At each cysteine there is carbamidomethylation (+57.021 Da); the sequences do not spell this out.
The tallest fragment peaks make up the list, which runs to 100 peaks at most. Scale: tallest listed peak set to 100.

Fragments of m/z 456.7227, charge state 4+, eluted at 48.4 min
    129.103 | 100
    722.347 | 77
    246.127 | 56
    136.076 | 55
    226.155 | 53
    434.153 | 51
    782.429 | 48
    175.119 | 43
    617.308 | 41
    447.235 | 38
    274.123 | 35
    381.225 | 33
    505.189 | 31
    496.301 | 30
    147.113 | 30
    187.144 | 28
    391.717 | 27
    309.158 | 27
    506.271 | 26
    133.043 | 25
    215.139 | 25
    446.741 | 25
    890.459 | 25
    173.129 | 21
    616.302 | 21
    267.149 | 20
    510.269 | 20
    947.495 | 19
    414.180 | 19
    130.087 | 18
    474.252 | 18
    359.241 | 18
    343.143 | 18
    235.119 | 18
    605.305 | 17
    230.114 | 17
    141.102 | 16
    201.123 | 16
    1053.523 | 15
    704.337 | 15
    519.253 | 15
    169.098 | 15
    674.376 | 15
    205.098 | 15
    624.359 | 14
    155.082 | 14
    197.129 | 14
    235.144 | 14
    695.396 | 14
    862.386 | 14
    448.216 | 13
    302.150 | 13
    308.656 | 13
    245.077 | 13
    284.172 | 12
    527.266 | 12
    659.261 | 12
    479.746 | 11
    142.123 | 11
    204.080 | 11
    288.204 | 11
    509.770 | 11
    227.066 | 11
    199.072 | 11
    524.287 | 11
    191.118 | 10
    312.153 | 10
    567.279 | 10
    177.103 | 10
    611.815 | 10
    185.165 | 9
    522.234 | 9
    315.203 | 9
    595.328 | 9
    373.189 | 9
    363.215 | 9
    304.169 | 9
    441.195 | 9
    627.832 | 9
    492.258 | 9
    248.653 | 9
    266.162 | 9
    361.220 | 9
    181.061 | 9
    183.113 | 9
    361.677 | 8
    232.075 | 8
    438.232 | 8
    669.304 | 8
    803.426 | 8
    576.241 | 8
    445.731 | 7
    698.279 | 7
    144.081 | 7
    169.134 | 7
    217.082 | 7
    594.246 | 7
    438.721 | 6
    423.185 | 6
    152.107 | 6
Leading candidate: CICAPGFAPKPDEPHK
How sure: high, 99%
Lower-ranked matches: n/a
Modified residues: only the fixed ones
Molecular formula: C80H122N22O23S2
Theoretical neutral mass: 1822.8495 Da
Precursor mass error: +6.7 ppm
Explained intensity: 37%
Precursor neutral mass: 1822.862 Da
Order not fixed by the main ion series: C1-I2, P9-K10, P11-D12
Explained peaks: 129.103 y1-H2O, 130.087 y1-NH3, 133.043 a1, 147.113 y1, 191.118 y3²⁺, 246.127 a2, 266.162 y2-H2O, 267.149 y2-NH3, 274.123 b2, 284.172 y2, 302.150 int(PGF), 361.677 y6²⁺, 363.215 y3-H2O, 373.189 int(APGF), 381.225 y3, 434.153 b3, 438.232 int(PKPD), 474.252 y8²⁺, 492.258 y4-H2O, 505.189 b4, 509.770 y9²⁺, 510.269 y4, 567.279 int(PKPDE), 576.241 int(PDEPH), 611.815 y11²⁺, 659.261 b6, 704.337 y6-H2O, 722.347 y6, 947.495 y8

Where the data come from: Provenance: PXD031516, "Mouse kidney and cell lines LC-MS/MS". The sample originates from Mus musculus. Conditions of this sample: genotype: wild type. Proteins were proteolysed with trypsin. The technique used to fragment the peptides was HCD.